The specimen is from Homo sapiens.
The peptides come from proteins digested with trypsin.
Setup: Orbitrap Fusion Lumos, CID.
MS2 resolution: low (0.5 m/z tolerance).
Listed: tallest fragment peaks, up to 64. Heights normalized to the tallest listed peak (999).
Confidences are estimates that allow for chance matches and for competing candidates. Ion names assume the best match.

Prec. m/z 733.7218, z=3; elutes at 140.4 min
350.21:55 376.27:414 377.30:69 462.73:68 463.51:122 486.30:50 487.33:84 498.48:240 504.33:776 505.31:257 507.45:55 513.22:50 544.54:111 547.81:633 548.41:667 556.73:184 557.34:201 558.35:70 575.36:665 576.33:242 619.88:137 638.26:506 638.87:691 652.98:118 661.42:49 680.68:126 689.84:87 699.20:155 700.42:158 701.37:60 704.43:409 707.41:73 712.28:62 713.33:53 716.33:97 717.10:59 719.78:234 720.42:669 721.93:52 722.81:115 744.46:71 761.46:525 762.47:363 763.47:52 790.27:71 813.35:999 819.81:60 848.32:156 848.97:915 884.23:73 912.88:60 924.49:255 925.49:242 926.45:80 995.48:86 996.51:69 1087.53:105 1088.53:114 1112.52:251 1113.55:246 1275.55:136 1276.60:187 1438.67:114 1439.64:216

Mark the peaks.
376.27: y1+
504.33: y2+
575.36: y3+
761.46: y4+
924.49: y5+
462.73: y5++
1087.53: y6+
544.54: y6++
700.42: b4+
507.45: b7++
1112.52: b8+
556.73: b8++
1275.55: b9+
638.26: b9++
1438.67: b10+
719.78: b10++
813.35: b11++
848.32: b12++
486.30: y2-H2O+
487.33: y2-NH3+
744.46: y4-NH3+
995.48: b7-H2O+
498.48: b7-H2O++
547.81: b8-H2O++
377.30: y1+ isotope
505.31: y2+ isotope
576.33: y3+ isotope
701.37: b4+ isotope

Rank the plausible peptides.
[+229.1629]-EINNPESVYYWAQK[+229.1629]
Chance of being right: 0.99

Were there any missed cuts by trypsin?
Missed cleavages: none.

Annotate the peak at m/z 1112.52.
m/z 1112.52 corresponds to b8+, i.e. the first 8 residues (EINNPESV), charge 1+.